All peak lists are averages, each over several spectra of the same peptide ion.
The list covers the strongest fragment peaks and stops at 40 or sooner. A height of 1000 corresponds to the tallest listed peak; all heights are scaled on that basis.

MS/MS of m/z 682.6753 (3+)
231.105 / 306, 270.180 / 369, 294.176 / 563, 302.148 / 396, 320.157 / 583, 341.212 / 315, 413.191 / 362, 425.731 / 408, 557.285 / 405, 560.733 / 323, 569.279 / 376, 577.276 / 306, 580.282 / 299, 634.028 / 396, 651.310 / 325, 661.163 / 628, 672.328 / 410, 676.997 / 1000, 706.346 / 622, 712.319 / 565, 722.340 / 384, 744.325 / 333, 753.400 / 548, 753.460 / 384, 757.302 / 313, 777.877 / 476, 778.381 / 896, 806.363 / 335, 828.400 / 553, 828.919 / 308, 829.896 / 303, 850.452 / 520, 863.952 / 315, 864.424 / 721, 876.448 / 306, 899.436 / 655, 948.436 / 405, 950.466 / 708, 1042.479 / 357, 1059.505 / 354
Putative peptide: FTAATLEHGMHPPVSPKPE - probable, 90%
Calculated monoisotopic mass: 2045.0040 Da; Cleavages seen: 7 of 18; Protein: Phosphoenolpyruvate carboxylase 1 (PEP1, P04711); Location: 694-712; Species: Zea mays; Stretches of unproven order: F1-T2, L6-H11, P13-V14, S15-E19
Explained peaks:
m/z 231.11: b2-H2O
m/z 294.18: internal PPV
m/z 302.15: b3-H2O
m/z 320.16: b3
m/z 425.73: y8²⁺
m/z 557.29: y5
m/z 677.00: prec-NH3³⁺
m/z 753.40: y7
m/z 777.88: y14²⁺
m/z 828.40: y15²⁺
m/z 850.45: y8
m/z 899.44: y17²⁺

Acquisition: The material is from Zea mays. Acquired with CID fragmentation.